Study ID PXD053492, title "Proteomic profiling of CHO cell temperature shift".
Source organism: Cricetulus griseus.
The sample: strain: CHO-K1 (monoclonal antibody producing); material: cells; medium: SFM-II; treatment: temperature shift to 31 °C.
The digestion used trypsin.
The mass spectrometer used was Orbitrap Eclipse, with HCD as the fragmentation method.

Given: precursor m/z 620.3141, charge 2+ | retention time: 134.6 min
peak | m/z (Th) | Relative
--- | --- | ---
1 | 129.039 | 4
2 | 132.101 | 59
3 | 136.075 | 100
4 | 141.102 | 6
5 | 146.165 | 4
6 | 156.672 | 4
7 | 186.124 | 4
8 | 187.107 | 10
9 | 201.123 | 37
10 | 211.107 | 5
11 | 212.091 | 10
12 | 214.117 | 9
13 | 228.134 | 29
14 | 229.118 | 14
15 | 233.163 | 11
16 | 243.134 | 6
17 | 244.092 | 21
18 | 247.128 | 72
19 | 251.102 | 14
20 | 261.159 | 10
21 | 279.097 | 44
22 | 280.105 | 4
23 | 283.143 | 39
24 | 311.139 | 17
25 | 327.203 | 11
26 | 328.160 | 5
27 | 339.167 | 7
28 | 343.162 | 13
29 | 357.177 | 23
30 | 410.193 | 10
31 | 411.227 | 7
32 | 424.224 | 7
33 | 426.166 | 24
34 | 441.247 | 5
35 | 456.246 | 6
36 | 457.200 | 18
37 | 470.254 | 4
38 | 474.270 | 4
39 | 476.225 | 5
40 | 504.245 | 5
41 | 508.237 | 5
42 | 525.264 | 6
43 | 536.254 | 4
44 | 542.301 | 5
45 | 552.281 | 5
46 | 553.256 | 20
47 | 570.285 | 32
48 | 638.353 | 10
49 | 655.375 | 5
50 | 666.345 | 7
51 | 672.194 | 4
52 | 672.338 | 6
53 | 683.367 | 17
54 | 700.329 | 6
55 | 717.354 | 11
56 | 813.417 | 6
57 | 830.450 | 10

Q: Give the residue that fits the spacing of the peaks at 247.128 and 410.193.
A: A difference of 163.065 is observed; it matches tyrosine (Y), residue mass 163.063.

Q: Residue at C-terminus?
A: Leucine or isoleucine, written L/I.

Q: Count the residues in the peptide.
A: It has 10 residues.

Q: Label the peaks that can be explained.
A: 136.075: immonium Y; 247.128: y2; 132.101: y1; 279.097: int(YD); 283.143: int(FY-CO); 570.285: b5; 228.134: b2; 426.166: int(FYD); 357.177: int(NEI); 244.092: int(NE); 553.256: b5-NH3; 311.139: int(FY); 683.367: b6; 229.118: y2-H2O; 251.102: int(YD-CO); 343.162: int(VNE); 327.203: b3; 233.163: int(IF-CO); 261.159: int(IF); 830.450: b7; 410.193: y3; 214.117: int(NV); 339.167: int(NEI-H2O); 424.224: b4-NH3; 666.345: b6-NH3; 456.246: int(VNEI); 243.134: int(EI); 813.417: b7-NH3; 504.245: int(NEIF); 441.247: b4; 211.107: b2-NH3; 552.281: b5-H2O; 655.375: a6; 328.160: int(NVN); 186.124: int(NV-CO)

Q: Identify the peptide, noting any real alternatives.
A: INVNEIFYDL
Posterior probability: 99%